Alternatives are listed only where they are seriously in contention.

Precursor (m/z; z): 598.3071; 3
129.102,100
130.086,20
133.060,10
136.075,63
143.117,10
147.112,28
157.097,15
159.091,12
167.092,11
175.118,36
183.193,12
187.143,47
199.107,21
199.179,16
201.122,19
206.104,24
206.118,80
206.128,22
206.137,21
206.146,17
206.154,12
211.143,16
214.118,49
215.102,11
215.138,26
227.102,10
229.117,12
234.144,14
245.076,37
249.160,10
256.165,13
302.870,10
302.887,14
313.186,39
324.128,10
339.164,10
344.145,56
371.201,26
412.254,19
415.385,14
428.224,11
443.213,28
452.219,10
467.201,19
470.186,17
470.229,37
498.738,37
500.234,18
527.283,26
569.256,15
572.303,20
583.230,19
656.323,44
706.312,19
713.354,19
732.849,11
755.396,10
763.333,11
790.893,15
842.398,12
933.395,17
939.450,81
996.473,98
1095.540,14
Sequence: [+57.0215]-VGVVDEVVPEDQVHSK, probability 90%
Formula: C77H125N21O28
Calculated mass: 1791.9003 Da
Precursor error: -0.5 ppm
Intensity explained: 43%
From protein: Enoyl-CoA delta isomerase 1, mitochondrial (Eci1, P42125)
Order not fixed by the main ion series: D11-V13
Annotated peaks:
  129.10 a1
  130.09 y1-NH3
  147.11 y1
  157.10 b1
  214.12 b2
  234.14 y2
  256.17 int. GVV
  313.19 b3
  344.15 int. VDE
  371.20 y3
  412.25 b4
  443.21 int. VVDE
  470.19 int. PEDQ
  470.23 y8++
  527.28 b5
  569.26 int. PEDQV
  656.32 b6
  706.31 int. PEDQVH
  713.35 y6
  755.40 b7
  842.40 y7
  939.45 y8

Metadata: Sample: Mus musculus. Sample conditions: genotype: wild type; treatment: anti-MCCA antibody pull-down. Proteolysis: trypsin. The instrument was Q Exactive, and the fragmentation method was HCD.